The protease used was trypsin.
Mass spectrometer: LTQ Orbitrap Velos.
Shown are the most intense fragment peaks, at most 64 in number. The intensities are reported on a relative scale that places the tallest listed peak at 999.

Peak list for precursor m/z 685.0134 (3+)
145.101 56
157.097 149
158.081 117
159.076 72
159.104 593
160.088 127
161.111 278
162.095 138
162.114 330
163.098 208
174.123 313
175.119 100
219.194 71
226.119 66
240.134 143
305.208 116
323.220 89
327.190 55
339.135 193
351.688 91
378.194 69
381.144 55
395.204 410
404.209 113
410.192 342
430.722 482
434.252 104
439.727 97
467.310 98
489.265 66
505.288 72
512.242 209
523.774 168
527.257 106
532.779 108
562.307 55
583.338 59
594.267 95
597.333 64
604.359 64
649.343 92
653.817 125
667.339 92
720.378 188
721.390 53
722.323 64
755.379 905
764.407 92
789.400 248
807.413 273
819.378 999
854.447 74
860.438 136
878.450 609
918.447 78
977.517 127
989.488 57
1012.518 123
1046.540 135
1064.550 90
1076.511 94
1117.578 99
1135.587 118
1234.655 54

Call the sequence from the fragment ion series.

A precursor at m/z 685.0134 with charge 3+ means a neutral mass of 2052.018 Da.

Stepping through the y ions from the C-terminus, beginning from water plus a proton (19.018):
y1 175.119: +156.101 = R
y(n) 594.267: +419.148 = a gap that this step does not resolve
y(n) 722.323: +128.056 = Q
y(n) 819.378: +97.055 = P
y(n) 918.447: +99.069 = V
y(n) 989.488: +71.041 = A
y(n) 1076.511: +87.023 = S
Last y ion to MH+: 976.51 = a gap that this step does not resolve

b series (read from the N-terminus; start 1.007, a proton):
b1 434.252: +433.245 = E with the terminal +304.21
b2 505.288: +71.036 = A
b3 562.307: +57.019 = G
b4 649.343: +87.036 = S
b5 720.378: +71.035 = A
b6 807.413: +87.035 = S
b7 878.450: +71.037 = A
b8 977.517: +99.067 = V
b9 1064.550: +87.033 = S
b10 1135.587: +71.037 = A
b11 1234.655: +99.068 = V

That gives (itraq8)-EAGSASAVSAVPQ(419.148 Da)R; these steps do not settle the rest.

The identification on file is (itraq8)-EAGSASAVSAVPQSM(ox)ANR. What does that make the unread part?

- SM(ox)AN: calculated 419.147, observed 419.148
The peptide's calculated mass is 2052.021 Da.

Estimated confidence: 99%
Ions assigned:
mz,ion
175.119,y1
594.267,y5
722.323,y6
819.378,y7
410.192,y7++
918.447,y8
989.488,y9
1076.511,y10
667.339,y13++
434.252,b1
505.288,b2
562.307,b3
649.343,b4
720.378,b5
807.413,b6
878.450,b7
977.517,b8
1064.550,b9
1135.587,b10
1234.655,b11
755.379,y7-CH4SO
378.194,y7-CH4SO++
854.447,y8-CH4SO
1012.518,y10-CH4SO
789.400,b6-H2O
860.438,b7-H2O
1046.540,b9-H2O
1117.578,b10-H2O